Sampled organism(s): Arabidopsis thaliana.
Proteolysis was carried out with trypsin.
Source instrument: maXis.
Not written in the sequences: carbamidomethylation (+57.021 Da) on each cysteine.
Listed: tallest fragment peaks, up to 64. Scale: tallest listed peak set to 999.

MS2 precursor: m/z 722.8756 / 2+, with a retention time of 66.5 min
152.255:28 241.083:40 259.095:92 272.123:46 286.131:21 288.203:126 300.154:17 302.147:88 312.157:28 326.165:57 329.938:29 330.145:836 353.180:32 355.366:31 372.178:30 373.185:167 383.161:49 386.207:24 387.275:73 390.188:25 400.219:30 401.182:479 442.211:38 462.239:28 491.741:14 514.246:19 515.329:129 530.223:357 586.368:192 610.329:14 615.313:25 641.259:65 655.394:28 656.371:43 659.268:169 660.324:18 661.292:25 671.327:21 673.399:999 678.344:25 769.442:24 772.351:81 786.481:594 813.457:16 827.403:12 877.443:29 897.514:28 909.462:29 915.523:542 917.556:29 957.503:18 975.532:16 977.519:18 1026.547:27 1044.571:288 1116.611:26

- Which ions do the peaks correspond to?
  y6 at 673.399, b3 at 330.145, y7 at 786.481, y8 at 915.523, b4 at 401.182, b5 at 530.223, y9 at 1044.571, y5 at 586.368, b6 at 659.268, a4 at 373.185, y4 at 515.329, y2 at 288.203, int(EE) at 259.095, a3 at 302.147, b7 at 772.351, y3 at 387.275, b6-H2O at 641.259, int(AAE) at 272.123, y6-NH3 at 656.371, int(EE-H2O) at 241.083, int(EEI) at 372.178, int(ISAQ) at 400.219, y6-H2O at 655.394, y8-H2O at 897.514, y9-H2O at 1026.547

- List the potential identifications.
  (-17.03)-QFAAEEISAQVLR (prob. 0.99)

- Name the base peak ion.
  Ion y6 is the peak at m/z 673.399: the last 6 residues (SAQVLR), charge 1+.

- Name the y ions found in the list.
  y2, y3, y4, y5, y6, y7, y8 and y9.

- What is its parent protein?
  Heat shock 70 kDa protein 7, chloroplastic (HSP70-7, Q9LTX9), residues 185 to 197; the same sequence is also encoded elsewhere (other genes: 4).

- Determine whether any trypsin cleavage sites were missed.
  It has none.